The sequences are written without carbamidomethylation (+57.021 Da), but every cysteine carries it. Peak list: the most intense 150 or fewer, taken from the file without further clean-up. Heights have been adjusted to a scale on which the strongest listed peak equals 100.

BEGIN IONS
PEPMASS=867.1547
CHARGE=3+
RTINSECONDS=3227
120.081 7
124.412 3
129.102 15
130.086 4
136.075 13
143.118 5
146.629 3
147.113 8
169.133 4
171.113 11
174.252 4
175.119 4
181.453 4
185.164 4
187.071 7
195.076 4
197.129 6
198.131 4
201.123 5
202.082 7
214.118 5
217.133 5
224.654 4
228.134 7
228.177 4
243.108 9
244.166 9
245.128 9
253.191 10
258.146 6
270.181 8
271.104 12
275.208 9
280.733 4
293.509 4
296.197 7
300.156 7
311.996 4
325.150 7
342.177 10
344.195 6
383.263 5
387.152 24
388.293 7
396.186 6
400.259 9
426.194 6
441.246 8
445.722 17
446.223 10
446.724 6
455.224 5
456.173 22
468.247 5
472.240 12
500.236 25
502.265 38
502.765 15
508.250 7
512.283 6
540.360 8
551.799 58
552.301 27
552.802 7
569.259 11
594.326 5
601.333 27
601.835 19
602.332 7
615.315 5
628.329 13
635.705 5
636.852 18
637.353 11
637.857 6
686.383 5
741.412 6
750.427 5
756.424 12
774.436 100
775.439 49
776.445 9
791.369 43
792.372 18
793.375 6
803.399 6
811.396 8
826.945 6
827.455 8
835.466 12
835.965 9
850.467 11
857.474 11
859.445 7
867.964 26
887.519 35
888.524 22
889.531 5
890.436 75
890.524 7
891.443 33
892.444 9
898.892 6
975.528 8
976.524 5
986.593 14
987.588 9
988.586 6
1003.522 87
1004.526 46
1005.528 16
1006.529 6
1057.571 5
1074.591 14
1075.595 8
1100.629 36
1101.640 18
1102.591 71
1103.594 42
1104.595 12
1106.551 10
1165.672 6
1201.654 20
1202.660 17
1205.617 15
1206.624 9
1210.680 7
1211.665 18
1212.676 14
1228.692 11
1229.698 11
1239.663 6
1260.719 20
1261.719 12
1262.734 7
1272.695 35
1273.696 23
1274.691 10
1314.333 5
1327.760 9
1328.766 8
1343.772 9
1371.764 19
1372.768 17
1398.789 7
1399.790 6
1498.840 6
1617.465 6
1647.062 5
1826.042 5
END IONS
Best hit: not identified
Neutral mass: 2598.442 Da

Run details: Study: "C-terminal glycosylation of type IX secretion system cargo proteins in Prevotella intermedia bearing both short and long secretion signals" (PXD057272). The biological material was derived from Prevotella intermedia ATCC 25611 = DSM 20706. The peptides result from digestion with trypsin. Measured on Orbitrap Fusion Lumos.